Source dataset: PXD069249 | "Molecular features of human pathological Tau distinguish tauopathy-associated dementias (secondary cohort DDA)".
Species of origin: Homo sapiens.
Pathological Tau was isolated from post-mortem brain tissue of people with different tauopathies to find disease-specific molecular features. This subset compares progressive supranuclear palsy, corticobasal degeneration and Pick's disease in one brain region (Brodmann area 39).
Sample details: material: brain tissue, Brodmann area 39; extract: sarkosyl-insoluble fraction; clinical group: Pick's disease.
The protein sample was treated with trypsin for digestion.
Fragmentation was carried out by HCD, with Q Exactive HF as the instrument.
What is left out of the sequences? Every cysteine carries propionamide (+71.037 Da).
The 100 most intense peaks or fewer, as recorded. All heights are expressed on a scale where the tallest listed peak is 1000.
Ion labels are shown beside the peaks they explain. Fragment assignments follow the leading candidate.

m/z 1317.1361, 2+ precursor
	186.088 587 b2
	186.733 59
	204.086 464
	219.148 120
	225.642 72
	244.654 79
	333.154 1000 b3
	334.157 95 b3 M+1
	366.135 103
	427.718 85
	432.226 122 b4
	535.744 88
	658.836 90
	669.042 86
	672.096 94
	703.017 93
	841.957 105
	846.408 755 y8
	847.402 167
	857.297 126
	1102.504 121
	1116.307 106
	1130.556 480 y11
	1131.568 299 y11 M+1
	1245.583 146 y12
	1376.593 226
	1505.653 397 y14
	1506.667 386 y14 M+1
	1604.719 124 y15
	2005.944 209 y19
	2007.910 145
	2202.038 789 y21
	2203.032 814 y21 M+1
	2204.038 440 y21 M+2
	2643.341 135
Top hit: GQFVPVGGTWVEMDGNLPSGEAMVR
How sure: strong, 90%
PTMs: none | Calculated mass: 2632.2414 Da | Precursor error: +6.2 ppm | From protein: Alpha-mannosidase 2C1 (MAN2C1, Q9NTJ4) | Location: 324-348 | Order not fixed by the main ion series: G1-Q2, P5-V6, G7-W10, E12-M13, G15-L17, P18-R25